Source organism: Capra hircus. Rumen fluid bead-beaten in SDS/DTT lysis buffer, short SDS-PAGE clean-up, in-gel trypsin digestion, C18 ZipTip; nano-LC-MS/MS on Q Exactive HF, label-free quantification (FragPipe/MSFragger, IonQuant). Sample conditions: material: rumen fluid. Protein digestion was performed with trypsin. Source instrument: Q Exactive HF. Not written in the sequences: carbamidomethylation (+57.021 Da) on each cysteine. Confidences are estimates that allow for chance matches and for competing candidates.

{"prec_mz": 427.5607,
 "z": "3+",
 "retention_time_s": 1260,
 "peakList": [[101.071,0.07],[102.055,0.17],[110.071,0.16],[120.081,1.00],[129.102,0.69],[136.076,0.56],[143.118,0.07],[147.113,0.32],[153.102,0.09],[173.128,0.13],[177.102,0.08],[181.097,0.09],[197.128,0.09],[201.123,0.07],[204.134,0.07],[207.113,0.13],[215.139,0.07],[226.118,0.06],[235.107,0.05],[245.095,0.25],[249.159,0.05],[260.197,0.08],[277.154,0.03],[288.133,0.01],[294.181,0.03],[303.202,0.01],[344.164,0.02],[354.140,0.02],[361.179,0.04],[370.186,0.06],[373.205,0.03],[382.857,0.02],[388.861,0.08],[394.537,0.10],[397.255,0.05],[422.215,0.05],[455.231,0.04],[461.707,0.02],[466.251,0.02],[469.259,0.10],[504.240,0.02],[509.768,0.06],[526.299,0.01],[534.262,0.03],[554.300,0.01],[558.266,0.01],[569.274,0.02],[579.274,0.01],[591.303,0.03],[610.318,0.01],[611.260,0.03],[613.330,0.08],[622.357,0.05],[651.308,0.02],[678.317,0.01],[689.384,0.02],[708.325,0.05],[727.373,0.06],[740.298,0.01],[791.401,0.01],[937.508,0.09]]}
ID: VPM(+15.99)PLNSEHLK (99%)
PTMs: oxidation on M3
Molecular formula: C56H93N15O17S
Bond coverage: 9 of 10
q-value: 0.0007
Order not fixed by the main ion series: P4-L5
Assigned peaks:
- 147.113: y1
- 260.197: y2
- 397.255: y3
- 526.299: y4
- 613.330: y5
- 727.373: y6
- 937.508: y8
- 469.259: y8++
- 591.303: y10++
- 394.537: y10+++
- 197.128: b2
- 344.164: b3
- 554.300: b5
- 129.102: y1-H2O
- 534.262: y9-NH3++
- 354.140: SEH internal
- 455.231: PM(+15.99)PL internal
- 569.274: PM(+15.99)PLN internal
- 678.317: PLNSEH internal
- 102.055: E immonium
- 110.071: H immonium